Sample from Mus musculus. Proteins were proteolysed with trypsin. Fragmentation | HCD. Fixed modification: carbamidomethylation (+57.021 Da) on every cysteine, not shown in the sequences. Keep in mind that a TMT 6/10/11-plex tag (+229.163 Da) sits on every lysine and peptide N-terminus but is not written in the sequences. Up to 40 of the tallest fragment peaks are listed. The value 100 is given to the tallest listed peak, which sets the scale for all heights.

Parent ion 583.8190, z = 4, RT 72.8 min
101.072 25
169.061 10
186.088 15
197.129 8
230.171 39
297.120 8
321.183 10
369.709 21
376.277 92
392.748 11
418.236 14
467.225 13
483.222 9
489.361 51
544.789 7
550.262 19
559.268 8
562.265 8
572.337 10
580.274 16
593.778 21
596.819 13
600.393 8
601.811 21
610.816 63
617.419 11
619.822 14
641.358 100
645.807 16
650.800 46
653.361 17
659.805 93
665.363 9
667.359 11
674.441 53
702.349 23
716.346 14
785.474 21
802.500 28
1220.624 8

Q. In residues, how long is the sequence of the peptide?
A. The peptide has 17 residues.

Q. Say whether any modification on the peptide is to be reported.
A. Yes - phosphorylation on S4.

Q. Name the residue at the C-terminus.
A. K, that is, lysine.

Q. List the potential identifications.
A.
1. ARDS(+79.97)PPPSSNIVQGQIK | very strong, 99%

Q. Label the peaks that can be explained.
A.
imm Q: 101.072
int QG: 186.088
intact tag: 230.171
b4-H3PO4++: 321.183
b5-H3PO4++: 369.709
y1: 376.277
b6-H3PO4++: 418.236
b6++: 467.225
int PPSSN: 483.222
y2: 489.361
b8-H2O++: 550.262
b8++: 559.268
b3: 572.337
int PPPSSN: 580.274
b9-H2O++: 593.778
y3-NH3: 600.393
b10-H3PO4++: 610.816
y3: 617.419
b4-H3PO4: 641.358
b10-H2O++: 650.800
b10++: 659.805
b11-H3PO4++: 667.359
y4: 674.441
b11++: 716.346
y5-NH3: 785.474
y5: 802.500
b10-H3PO4: 1220.624